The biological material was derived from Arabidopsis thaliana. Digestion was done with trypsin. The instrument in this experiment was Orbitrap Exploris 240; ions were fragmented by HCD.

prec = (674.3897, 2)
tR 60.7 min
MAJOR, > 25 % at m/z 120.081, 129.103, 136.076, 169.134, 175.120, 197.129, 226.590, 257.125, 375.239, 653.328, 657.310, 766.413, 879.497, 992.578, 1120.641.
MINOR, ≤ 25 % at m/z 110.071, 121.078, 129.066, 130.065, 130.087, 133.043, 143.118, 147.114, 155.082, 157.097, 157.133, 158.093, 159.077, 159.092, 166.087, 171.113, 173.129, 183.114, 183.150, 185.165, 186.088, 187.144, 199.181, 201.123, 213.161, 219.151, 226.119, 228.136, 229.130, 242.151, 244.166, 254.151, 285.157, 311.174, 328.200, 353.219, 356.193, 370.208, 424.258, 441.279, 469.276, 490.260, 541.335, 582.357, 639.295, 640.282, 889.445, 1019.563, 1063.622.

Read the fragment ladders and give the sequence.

In neutral form, the 2+ precursor at m/z 674.3897 has a mass of 1346.765 Da.

The y series is read from the C-terminus and starts from water plus a proton (19.018):
y1 175.120: +156.102 = R
y3 375.239: +200.119 = a gap consistent with L/I + S, or T + V
y4 490.260: +115.021 = D
y5 653.328: +163.068 = Y
y6 766.413: +113.085 = L/I
y7 879.497: +113.084 = L/I
y8 992.578: +113.081 = L/I
y9 1063.622: +71.044 = A
y10 1120.641: +57.019 = G
Difference between MH+ and the last y ion: 227.13 = a gap consistent with A + R, or L/I + N, or Q + V

We read the b series from the N-terminus, starting from a proton (1.007):
b? 129.066: +128.059 = a gap consistent with Q, or A + G
b? 228.136: +99.070 = V
b? 285.157: +57.021 = G
b? 356.193: +71.036 = A
b? 469.276: +113.083 = L/I
b? 582.357: +113.081 = L/I

That gives (128.059 Da)VGALLLYD(200.119 Da)R; these steps do not settle the rest. Read L as L or I.

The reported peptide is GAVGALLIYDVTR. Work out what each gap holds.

- GA: calculated 128.059, observed 128.059
- VT: calculated 200.116, observed 200.119
The peptide's calculated mass is 1346.756 Da.

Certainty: high
Fragment matches:
ion	m/z
b2	129.066
VG-CO internal	129.103
Y immonium	136.076
AV-CO internal	143.118
VG internal	157.097
y1-NH3	158.093
AV internal	171.113
VT-CO internal	173.129
y1	175.120
VT-H2O internal	183.114
VT internal	201.123
b3	228.136
GAL internal	242.151
b4	285.157
a5	328.200
b5	356.193
y3	375.239
b6	469.276
y4	490.260
b7	582.357
y5	653.328
y6	766.413
y7	879.497
y8	992.578
y9	1063.622
y10	1120.641